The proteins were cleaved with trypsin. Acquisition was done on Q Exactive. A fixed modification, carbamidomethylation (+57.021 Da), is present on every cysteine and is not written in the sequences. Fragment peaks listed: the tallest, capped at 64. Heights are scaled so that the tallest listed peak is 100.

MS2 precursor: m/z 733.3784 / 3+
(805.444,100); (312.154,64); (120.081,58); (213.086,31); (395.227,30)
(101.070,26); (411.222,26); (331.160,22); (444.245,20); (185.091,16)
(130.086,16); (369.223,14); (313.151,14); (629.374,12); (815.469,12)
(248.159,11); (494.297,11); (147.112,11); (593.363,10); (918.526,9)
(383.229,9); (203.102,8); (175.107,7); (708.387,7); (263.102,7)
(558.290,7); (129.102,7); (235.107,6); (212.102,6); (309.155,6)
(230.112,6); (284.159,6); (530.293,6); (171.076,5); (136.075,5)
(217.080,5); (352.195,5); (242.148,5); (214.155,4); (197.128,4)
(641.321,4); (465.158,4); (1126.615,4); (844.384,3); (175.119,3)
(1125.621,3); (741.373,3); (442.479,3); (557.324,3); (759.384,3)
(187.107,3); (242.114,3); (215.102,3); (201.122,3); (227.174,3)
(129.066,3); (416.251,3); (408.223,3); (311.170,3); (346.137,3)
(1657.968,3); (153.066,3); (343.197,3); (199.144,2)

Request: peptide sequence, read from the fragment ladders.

The uncharged mass of the precursor at m/z 733.3784 (3+) is 2197.113 Da.

y ions read from the C-terminal end; the starting point is water plus a proton (19.018):
y1 147.112: +128.094 = K
y2 248.159: +101.047 = T
y3 395.227: +147.068 = F
y4 494.297: +99.070 = V
y5 593.363: +99.066 = V
y6 708.387: +115.024 = D
y7 805.444: +97.057 = P
y8 918.526: +113.082 = L/I
What remains between the final y ion and the whole peptide (MH+)? 1279.59 = unidentified residues

Series: b; read from: N-terminus; start: a proton (1.007):
b2 203.102: +202.095 = a gap that may be A + M, or T + T (this step gives no order)
b3 331.160: +128.058 = Q
b4 444.245: +113.085 = L/I
b5 557.324: +113.079 = L/I
b7 759.384: +202.060 = a gap that may be A + M, or D + S (this step gives no order)

Joining the ladders at b 759.384 and y 918.526: 521.22 = unidentified residues

That gives [202.095]QLL[202.060][521.22]LPDVVFTK; these steps do not settle the rest. L is written for L/I.

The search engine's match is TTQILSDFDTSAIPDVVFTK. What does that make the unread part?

202.095 = TT (calculated 202.095)
202.060 = SD (calculated 202.059)
521.22 = FDTSA (calculated 521.212)
Total: 2197.115 Da calculated, 2197.113 Da from the precursor.

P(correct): 0.99
Ions assigned:
* 101.070 = Q immonium
* 120.081 = F immonium
* 129.102 = y1-H2O
* 130.086 = y1-NH3
* 147.112 = y1
* 175.107 = a2
* 185.091 = b2-H2O
* 187.107 = internal DV-CO
* 199.144 = internal VV
* 201.122 = internal LS
* 203.102 = b2
* 212.102 = internal TQ-H2O
* 213.086 = internal PD
* 214.155 = internal QI-CO
* 215.102 = internal DV
* 217.080 = internal DT
* 227.174 = internal IL
* 230.112 = internal TQ
* 235.107 = internal DF-CO
* 242.148 = internal QI
* 248.159 = y2
* 263.102 = internal DF
* 312.154 = internal PDV
* 313.151 = b3-H2O
* 331.160 = b3
* 343.197 = internal TQI
* 395.227 = y3
* 411.222 = internal PDVV
* 416.251 = a4
* 444.245 = b4
* 465.158 = internal SDFD
* 494.297 = y4
* 530.293 = y10-NH3++
* 557.324 = b5
* 558.290 = internal PDVVF
* 593.363 = y5
* 708.387 = y6
* 741.373 = b7-H2O
* 759.384 = b7
* 805.444 = y7
* 918.526 = y8